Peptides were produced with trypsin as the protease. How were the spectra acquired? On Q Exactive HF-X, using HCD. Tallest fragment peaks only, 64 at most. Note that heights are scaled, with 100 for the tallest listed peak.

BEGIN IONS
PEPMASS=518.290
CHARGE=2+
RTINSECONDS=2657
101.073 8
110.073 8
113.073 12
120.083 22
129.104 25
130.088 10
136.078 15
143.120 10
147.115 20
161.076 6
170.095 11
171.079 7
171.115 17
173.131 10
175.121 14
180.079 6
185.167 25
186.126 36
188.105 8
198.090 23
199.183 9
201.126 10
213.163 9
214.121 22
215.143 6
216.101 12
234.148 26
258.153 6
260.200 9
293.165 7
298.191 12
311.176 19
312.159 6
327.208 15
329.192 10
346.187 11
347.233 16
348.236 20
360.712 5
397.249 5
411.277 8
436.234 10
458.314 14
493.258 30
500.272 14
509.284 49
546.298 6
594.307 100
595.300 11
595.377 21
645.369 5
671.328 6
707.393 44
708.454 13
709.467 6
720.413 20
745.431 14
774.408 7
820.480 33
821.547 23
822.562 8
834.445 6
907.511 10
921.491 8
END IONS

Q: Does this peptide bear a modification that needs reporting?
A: None.

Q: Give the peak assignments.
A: 175.121: y1; 346.187: y3; 493.258: y4; 594.307: y5; 707.393: y6; 820.480: y7; 907.511: y8; 216.101: b2; 198.090: b2-H2O; 311.176: b3-H2O; 312.159: b3-NH3; 101.073: a1; 188.105: a2; 509.284: prec-H2O++; 120.083: immonium F

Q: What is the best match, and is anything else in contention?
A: QSLITFNGR (prob. 0.99)
Another precursor seems to contribute: NVLIHGLIR, charge 2, m/z 517.83; its peaks: 214.121: b2; 327.208: b3; 458.314: y4; 595.377: y5; 821.547: y7